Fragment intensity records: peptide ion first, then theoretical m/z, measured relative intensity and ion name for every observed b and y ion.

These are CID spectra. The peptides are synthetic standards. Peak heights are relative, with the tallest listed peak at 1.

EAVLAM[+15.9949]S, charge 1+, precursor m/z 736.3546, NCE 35
253.085 / 0.14 y2
300.155 / 0.03 b3
324.122 / 0.28 y3
413.239 / 0.06 b4
437.206 / 0.53 y4
484.277 / 0.52 b5
536.275 / 0.31 y5
607.312 / 0.01 y6
631.312 / 1.00 b6

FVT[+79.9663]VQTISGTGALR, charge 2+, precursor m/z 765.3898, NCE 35
247.144 / 0.03 b2
288.203 / 0.04 y2
331.185 / 0.03 y7(2+)
359.240 / 0.02 y3
387.727 / 0.01 y8(2+)
416.262 / 0.05 y4
428.158 / 0.04 b3
438.251 / 0.03 y9(2+)
502.280 / 0.02 y10(2+)
517.309 / 0.02 y5
527.227 / 0.03 b4
551.814 / 0.07 y11(2+)
574.331 / 0.13 y6
642.321 / 0.03 y12(2+)
655.285 / 0.09 b5
661.363 / 0.50 y7
691.856 / 0.06 y13(2+)
756.333 / 1.00 b6
774.447 / 0.13 y8
869.417 / 0.06 b7
875.495 / 0.19 y9
956.449 / 0.02 b8
1003.553 / 0.43 y10
1013.470 / 0.02 b9
1102.621 / 0.05 y11
1114.518 / 0.01 b10
1283.635 / 0.02 y12
1382.704 / 0.01 y13

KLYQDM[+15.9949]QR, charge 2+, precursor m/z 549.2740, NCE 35
175.119 / 0.10 y1
242.186 / 0.15 b2
267.158 / 0.05 b4(2+)
303.178 / 0.10 y2
405.250 / 0.20 b3
428.685 / 0.05 y6(2+)
450.213 / 0.75 y3
462.218 / 0.10 b7(2+)
485.227 / 0.35 y7(2+)
533.308 / 0.45 b4
565.240 / 0.25 y4
648.335 / 0.65 b5
693.298 / 0.45 y5
795.371 / 0.10 b6
856.362 / 1.00 y6
923.429 / 0.05 b7
969.446 / 0.75 y7

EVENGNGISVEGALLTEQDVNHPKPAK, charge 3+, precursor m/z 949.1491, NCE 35
540.350 / 0.02 y5
567.307 / 0.01 y10(2+)
682.352 / 0.10 y12(2+)
738.894 / 0.02 y13(2+)
795.436 / 0.06 y14(2+)
813.374 / 0.02 b8
830.954 / 0.02 y15(2+)
859.465 / 0.14 y16(2+)
890.521 / 0.01 y8
900.406 / 0.03 b9
923.987 / 0.21 y17(2+)
973.521 / 0.15 y18(2+)
1017.037 / 1.00 y19(2+)
1073.579 / 0.15 y20(2+)
1102.089 / 0.46 y21(2+)
1159.111 / 0.18 y22(2+)
1187.622 / 0.26 y23(2+)
1244.643 / 0.28 y24(2+)
1262.649 / 0.04 y11
1309.164 / 0.19 y25(2+)